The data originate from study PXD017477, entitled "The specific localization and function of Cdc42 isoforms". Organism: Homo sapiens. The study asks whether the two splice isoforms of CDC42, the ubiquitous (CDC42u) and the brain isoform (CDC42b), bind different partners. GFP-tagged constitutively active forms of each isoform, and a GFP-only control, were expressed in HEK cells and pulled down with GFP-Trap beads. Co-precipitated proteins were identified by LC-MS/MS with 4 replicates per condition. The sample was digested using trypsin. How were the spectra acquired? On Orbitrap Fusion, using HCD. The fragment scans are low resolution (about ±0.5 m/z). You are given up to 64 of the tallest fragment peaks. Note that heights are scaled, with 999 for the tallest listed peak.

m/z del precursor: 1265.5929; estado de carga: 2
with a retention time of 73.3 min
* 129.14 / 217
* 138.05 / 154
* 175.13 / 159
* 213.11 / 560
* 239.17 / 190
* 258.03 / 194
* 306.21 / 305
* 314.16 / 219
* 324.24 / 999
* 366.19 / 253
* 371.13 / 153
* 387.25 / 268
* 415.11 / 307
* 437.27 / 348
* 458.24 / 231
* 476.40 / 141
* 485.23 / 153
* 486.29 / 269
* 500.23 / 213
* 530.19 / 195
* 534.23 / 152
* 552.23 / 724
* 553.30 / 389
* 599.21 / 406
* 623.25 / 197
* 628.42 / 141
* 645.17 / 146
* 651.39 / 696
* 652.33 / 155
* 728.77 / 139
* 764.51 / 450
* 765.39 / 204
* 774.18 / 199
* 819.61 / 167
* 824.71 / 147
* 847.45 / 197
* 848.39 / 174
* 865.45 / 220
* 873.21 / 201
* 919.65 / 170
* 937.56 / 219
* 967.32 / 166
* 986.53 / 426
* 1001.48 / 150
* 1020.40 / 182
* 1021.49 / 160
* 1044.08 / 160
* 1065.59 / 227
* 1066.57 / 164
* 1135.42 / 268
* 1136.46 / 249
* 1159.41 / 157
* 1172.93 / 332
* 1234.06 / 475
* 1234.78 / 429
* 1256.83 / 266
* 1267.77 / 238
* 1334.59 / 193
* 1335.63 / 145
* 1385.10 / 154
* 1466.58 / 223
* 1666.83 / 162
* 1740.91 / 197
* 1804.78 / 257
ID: VSHIDVITAEMAKDFVEDDTTHG
Reliability: firm
Other contenders: none found
PTMs: none
Mass error: +0.8 ppm
Backbone bonds with an ion: 19 of 22
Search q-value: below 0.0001
Source protein: Structural maintenance of chromosomes protein 3 (SMC3, Q9UQE7)
Location: 1195-1217
Protein's organism: Homo sapiens
Marked peaks:
* 129.14 / 217 (unassigned)
* 138.05 / 154 (unassigned)
* 175.13 / 159 (unassigned)
* 213.11 / 560 (y2)
* 239.17 / 190 (unassigned)
* 258.03 / 194 (unassigned)
* 306.21 / 305 (b3-H2O)
* 314.16 / 219 (y3)
* 324.24 / 999 (b3)
* 366.19 / 253 (unassigned)
* 371.13 / 153 (unassigned)
* 387.25 / 268 (unassigned)
* 415.11 / 307 (y4)
* 437.27 / 348 (b4)
* 458.24 / 231 (unassigned)
* 476.40 / 141 (unassigned)
* 485.23 / 153 (unassigned)
* 486.29 / 269 (unassigned)
* 500.23 / 213 (unassigned)
* 530.19 / 195 (y5)
* 534.23 / 152 (b5-H2O)
* 552.23 / 724 (b5)
* 553.30 / 389 (unassigned)
* 599.21 / 406 (b11++)
* 623.25 / 197 (a6 or y11-H2O++)
* 628.42 / 141 (unassigned)
* 645.17 / 146 (y6)
* 651.39 / 696 (b6)
* 652.33 / 155 (b6 iso1)
* 728.77 / 139 (unassigned)
* 764.51 / 450 (b7)
* 765.39 / 204 (b7 iso1)
* 774.18 / 199 (y7)
* 819.61 / 167 (unassigned)
* 824.71 / 147 (unassigned)
* 847.45 / 197 (b8-H2O)
* 848.39 / 174 (unassigned)
* 865.45 / 220 (b8)
* 873.21 / 201 (y8)
* 919.65 / 170 (unassigned)
* 937.56 / 219 (unassigned)
* 967.32 / 166 (unassigned)
* 986.53 / 426 (unassigned)
* 1001.48 / 150 (unassigned)
* 1020.40 / 182 (y9)
* 1021.49 / 160 (unassigned)
* 1044.08 / 160 (unassigned)
* 1065.59 / 227 (b10)
* 1066.57 / 164 (b10 iso1)
* 1135.42 / 268 (y10)
* 1136.46 / 249 (unassigned)
* 1159.41 / 157 (unassigned)
* 1172.93 / 332 (y21++)
* 1234.06 / 475 (unassigned)
* 1234.78 / 429 (unassigned)
* 1256.83 / 266 (p-H2O++)
* 1267.77 / 238 (b12)
* 1334.59 / 193 (y12)
* 1335.63 / 145 (y12 iso1)
* 1385.10 / 154 (unassigned)
* 1466.58 / 223 (unassigned)
* 1666.83 / 162 (unassigned)
* 1740.91 / 197 (unassigned)
* 1804.78 / 257 (unassigned)